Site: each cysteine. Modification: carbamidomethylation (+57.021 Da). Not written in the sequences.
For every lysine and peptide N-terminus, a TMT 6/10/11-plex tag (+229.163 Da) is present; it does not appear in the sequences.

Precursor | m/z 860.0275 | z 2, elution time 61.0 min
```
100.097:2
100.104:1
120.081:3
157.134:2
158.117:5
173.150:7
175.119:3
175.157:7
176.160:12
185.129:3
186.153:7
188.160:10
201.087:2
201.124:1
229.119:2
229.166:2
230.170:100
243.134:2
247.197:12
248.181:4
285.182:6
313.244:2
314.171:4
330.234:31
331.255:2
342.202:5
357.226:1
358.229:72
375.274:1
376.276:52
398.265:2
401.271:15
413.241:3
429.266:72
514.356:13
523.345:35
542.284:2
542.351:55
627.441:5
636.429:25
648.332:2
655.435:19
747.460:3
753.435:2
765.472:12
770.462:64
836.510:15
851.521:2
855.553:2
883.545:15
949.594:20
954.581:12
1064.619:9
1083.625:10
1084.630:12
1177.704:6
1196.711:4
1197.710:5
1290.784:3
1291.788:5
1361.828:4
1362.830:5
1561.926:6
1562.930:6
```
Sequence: QALLDIAELFK
Certainty: high, 99%
Other contenders: nothing close
Mods: only the fixed ones
Chemical formula: C75[13C]8H137N15[15N]2O21
Precursor mass error: +1.2 ppm
Cleavages seen: 10 of 10
Organism: Mus musculus
Neutral mass: 1718.040 Da
Matched peaks:
| m/z | ion |
|---|---|
| 120.08 | F immonium |
| 157.13 | int AL-28 |
| 185.13 | int AL |
| 201.09 | int AE |
| 201.12 | int LD-28 |
| 229.12 | int LD |
| 230.17 | intact tag |
| 243.13 | int EL |
| 314.17 | int IAE |
| 330.23 | a1 |
| 342.20 | int LLD |
| 358.23 | b1 |
| 376.28 | y1 |
| 401.27 | a2 |
| 413.24 | int ALLD |
| 429.27 | b2 |
| 514.36 | a3 |
| 523.35 | y2 |
| 542.35 | b3 |
| 627.44 | a4 |
| 636.43 | y3 |
| 655.44 | b4 |
| 747.46 | y4-18 |
| 753.44 | b5-17 |
| 765.47 | y4 |
| 770.46 | b5 |
| 836.51 | y5 |
| 851.52 | prec-17^2 |
| 855.55 | a6 |
| 883.55 | b6 |
| 949.59 | y6 |
| 954.58 | b7 |
| 1064.62 | y7 |
| 1083.63 | b8 |
| 1084.63 | b8 M+1 |
| 1177.70 | y8 |
| 1196.71 | b9 |
| 1197.71 | b9 M+1 |
| 1290.78 | y9 |
| 1291.79 | y9 M+1 |
| 1361.83 | y10 |
| 1362.83 | y10 M+1 |

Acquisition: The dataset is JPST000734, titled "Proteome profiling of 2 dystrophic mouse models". Taxonomy: Mus musculus. Experimental condition: strain: C57BL/6 background; material: tibialis anterior muscle; health: mixed: healthy and Duchenne muscular dystrophy models; time: 16 weeks of age; multiplexed genotypes: wild type, mdx, mdx52 (3 mice each); fraction: IEF fraction 43. Digestion: trypsin. Tandem mass spectra were obtained on Q Exactive by means of HCD fragmentation.